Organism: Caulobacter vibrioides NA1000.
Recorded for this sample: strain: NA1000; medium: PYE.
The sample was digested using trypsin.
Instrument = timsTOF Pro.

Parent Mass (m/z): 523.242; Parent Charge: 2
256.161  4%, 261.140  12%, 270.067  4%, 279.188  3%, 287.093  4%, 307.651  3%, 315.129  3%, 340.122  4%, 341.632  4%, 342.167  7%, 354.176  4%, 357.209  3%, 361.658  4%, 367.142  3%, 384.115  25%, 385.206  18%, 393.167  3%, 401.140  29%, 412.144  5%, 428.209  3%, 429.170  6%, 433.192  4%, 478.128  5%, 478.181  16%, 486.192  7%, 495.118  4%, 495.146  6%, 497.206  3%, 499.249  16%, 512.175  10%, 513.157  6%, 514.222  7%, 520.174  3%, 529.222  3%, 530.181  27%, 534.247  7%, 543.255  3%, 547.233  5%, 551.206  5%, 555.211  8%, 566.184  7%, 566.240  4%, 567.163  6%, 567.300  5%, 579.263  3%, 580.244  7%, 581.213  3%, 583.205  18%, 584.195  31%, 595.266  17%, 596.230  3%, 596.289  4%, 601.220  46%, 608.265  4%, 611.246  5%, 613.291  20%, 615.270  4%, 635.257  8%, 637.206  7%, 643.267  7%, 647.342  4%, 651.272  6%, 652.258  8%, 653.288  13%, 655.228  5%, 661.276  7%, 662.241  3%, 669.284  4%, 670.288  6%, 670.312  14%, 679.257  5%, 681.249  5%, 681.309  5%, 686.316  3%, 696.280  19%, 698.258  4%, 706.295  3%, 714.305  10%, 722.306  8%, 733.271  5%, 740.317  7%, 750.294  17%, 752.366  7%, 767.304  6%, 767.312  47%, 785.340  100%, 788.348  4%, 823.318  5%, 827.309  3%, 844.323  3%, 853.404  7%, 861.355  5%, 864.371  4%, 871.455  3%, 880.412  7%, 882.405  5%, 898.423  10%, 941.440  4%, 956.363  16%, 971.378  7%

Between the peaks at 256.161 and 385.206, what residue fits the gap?
A gap of 129.045 fits glutamate (E), residue mass 129.043.

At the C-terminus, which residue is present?
It is glutamate (E).

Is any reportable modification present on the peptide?
The answer is no.

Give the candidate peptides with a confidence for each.
ALAENNGDIE, probability 99%

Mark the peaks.
256.161 (b3), 261.140 (y2), 315.129 (int AEN), 357.209 (a4), 385.206 (b4), 401.140 (int NNGD), 428.209 (int LAEN), 429.170 (int AENN), 433.192 (y4), 499.249 (b5), 529.222 (y5-H2O), 547.233 (y5), 613.291 (b6), 643.267 (y6-H2O), 653.288 (b7-NH3), 661.276 (y6), 670.312 (b7), 785.340 (b8), 844.323 (y8-NH3), 861.355 (y8), 880.412 (b9-H2O), 898.423 (b9)

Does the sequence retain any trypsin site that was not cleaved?
No missed cleavages.